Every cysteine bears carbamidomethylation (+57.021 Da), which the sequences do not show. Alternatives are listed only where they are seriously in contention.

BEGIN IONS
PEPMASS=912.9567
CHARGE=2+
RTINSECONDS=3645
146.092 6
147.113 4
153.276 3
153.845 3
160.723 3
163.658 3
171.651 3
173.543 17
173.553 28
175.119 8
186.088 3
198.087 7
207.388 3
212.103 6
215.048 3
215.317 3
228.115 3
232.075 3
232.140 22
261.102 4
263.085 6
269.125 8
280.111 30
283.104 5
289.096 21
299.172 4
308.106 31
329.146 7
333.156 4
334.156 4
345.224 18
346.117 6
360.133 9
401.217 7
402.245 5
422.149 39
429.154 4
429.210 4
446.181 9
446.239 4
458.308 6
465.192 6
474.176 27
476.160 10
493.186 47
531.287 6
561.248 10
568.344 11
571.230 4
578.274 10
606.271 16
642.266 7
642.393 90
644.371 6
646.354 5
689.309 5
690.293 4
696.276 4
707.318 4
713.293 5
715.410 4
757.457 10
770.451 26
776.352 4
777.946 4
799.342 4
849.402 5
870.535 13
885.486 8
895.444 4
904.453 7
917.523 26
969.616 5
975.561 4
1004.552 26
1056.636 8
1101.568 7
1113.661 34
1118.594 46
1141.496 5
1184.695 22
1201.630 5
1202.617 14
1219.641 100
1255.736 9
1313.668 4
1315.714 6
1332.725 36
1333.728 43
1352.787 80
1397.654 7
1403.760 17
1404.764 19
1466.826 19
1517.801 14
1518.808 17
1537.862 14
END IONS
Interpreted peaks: [(1219.64, "y11"), (642.39, "y6"), (493.19, "b4"), (1118.59, "y10"), (1333.73, "y12 M+1"), (422.15, "b3"), (1332.73, "y12"), (308.11, "b2"), (280.11, "a2"), (917.52, "y8"), (770.45, "y7"), (1004.55, "y9"), (232.14, "y2"), (1404.76, "y13 M+1"), (345.22, "y3"), (1403.76, "y13"), (1518.81, "y14 M+1"), (606.27, "b5"), (1517.80, "y14"), (1202.62, "y11-NH3"), (578.27, "a5"), (476.16, "b4-NH3"), (175.12, "y1"), (1101.57, "y10-NH3"), (458.31, "y4"), (465.19, "a4"), (689.31, "b6-H2O"), (1201.63, "y11-H2O"), (299.17, "int. NAL"), (333.16, "int. FNA"), (707.32, "b6"), (690.29, "b6-NH3"), (446.24, "int. FNAL"), (186.09, "int. NA")]
Peptide candidates:
1. CFNALTNSFQPSLLGR	0.99
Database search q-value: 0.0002 | Protein: Double-stranded RNA-specific adenosine deaminase (Adar, Q99MU3) | Residues: 800-815 | Residues whose order the peaks leave open: C1-F2, P11-S12

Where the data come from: Organism: Mus musculus. The sample: material: macrophage protein extract; treatment: LPS stimulation overnight; dose: 500 ng/ml LPS; extract: immunoprecipitation with biotinylated monoclonal antibody. Enzymatic digestion was performed using trypsin. Mass spectrometer Orbitrap Fusion Lumos, fragmentation HCD.